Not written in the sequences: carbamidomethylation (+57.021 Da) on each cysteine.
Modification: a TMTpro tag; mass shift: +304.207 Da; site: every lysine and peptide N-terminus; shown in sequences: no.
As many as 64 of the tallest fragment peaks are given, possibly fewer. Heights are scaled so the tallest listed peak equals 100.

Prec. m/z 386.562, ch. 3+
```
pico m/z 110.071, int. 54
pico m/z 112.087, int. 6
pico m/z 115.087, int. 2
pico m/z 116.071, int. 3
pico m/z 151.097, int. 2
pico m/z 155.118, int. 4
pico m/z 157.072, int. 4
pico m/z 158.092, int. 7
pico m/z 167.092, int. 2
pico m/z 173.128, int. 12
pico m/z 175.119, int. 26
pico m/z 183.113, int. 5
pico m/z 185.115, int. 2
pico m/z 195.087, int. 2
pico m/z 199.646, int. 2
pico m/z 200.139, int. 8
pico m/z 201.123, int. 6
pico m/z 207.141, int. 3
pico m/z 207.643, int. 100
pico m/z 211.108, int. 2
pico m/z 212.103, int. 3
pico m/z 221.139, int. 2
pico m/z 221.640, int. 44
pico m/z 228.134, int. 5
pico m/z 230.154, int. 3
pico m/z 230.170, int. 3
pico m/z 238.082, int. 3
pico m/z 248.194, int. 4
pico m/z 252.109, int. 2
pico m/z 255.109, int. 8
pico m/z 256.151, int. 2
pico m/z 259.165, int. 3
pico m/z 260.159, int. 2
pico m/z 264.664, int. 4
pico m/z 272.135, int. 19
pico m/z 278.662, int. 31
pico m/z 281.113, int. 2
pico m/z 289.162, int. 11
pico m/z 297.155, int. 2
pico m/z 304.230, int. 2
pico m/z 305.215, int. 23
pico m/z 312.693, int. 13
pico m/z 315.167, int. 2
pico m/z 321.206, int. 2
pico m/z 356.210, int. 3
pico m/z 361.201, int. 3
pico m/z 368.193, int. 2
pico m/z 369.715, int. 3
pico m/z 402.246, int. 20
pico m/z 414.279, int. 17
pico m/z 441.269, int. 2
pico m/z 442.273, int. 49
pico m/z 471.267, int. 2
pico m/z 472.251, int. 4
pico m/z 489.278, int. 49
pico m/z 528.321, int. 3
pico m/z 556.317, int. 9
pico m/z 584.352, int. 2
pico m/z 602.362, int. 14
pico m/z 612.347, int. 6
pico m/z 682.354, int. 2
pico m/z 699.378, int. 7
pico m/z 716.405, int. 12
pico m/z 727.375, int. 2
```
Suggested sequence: HNLSLNR
Certainty: 99%
Other candidates: none
Modified residues: only the fixed ones; Formula: C43[13C]7H85N15[15N]2O14; Calculated mass: 1156.6637 Da; Intensity explained: 69%; Precursor neutral mass: 1156.664 Da; Order not fixed by the main ion series: none
Peaks accounted for: 110.071 -> H immonium | 442.273 -> b1 | 489.278 -> y4 | 221.640 -> b1++ | 278.662 -> b2++ | 175.119 -> y1 | 305.215 -> whole tag | 402.246 -> y3 | 272.135 -> y2-NH3 | 414.279 -> a1 | 602.362 -> y5 | 716.405 -> y6 | 173.128 -> LS-CO internal | 289.162 -> y2 | 556.317 -> b2 | 200.139 -> NL-CO internal | 699.378 -> y6-NH3 | 158.092 -> y1-NH3 | 201.123 -> LS internal | 112.087 -> R-NH3 immonium | 228.134 -> NL internal | 183.113 -> LS-H2O internal | 472.251 -> y4-NH3 | 369.715 -> b4-H2O++ | 528.321 -> a2 | 297.155 -> NLS-H2O internal | 471.267 -> y4-H2O | 315.167 -> NLS internal | 584.352 -> y5-H2O

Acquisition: The sample was sourced from Homo sapiens. Cardiomyocytes were lysed in SDS, reduced, alkylated, digested with trypsin, labelled with TMTpro, pooled and split into 20 high-pH fractions. FFPE heart tissue was digested label-free. Both were run on nanoLC C18 with Orbitrap Exploris 480 DDA. The enzyme used for digestion was trypsin. Run on Orbitrap Exploris 480, fragmented with HCD.